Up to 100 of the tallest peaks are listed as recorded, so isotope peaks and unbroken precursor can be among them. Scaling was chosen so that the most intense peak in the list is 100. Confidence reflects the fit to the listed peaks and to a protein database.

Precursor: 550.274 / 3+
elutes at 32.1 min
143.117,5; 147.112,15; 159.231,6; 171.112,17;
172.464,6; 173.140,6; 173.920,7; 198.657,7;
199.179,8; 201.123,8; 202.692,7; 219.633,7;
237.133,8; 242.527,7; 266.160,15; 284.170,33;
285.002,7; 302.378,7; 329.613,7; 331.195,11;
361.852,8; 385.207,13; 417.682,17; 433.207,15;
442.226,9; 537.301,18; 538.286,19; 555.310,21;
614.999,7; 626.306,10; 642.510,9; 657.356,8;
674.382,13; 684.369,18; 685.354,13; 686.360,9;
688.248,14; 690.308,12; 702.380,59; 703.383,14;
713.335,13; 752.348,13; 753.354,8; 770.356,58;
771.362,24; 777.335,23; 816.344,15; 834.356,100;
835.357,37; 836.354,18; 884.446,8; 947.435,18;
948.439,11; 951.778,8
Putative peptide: (ac)-KVDLGFIGSC(cam)M(ox)VHK (prob. 90%)
Modified residues: acetylation on the N-terminus, carbamidomethylation on C10 and oxidation on M11
Monoisotopic mass: 1647.8113 Da
Cleavages seen: 9 of 13
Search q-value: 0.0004
Source protein: Aconitase (Fjoh_1951, A5FII7)
Residues: 747-760
Taxon: Flavobacterium johnsoniae
Precursor neutral mass: 1647.800 Da
Fragment matches: 834.356 y_7, 702.380 b_6, 770.356 y_7-CH4SO, 835.357 y_7 M+1, 284.170 y_2, 771.362 y_7-CH4SO M+1, 777.335 y_6, 555.310 b_5, 538.286 b_5-NH3, 947.435 y_8, 836.354 y_7 M+2, 537.301 b_5-H2O, 684.369 b_6-H2O, 171.112 b_1, 417.682 y_7²⁺, 816.344 y_7-H2O, 433.207 internal DLGF, 266.160 y_2-H2O, 147.112 y_1, 703.383 b_6 M+1, 685.354 b_6-NH3, 674.382 a_6, 713.335 y_6-CH4SO, 385.207 b_3, 690.308 y_5, 948.439 y_8 M+1, 626.306 y_5-CH4SO, 686.360 b_6-NH3 M+1, 237.133 internal VH, 143.117 a_1

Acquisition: Organism(s): Flavobacterium johnsoniae UW101. Conditions of this sample: strain: UW101; material: soluble fraction; extract: SDS-PAGE gel bands, trypsin digest. Digestion of the proteins employed trypsin. Acquisition was done on Orbitrap Fusion Lumos.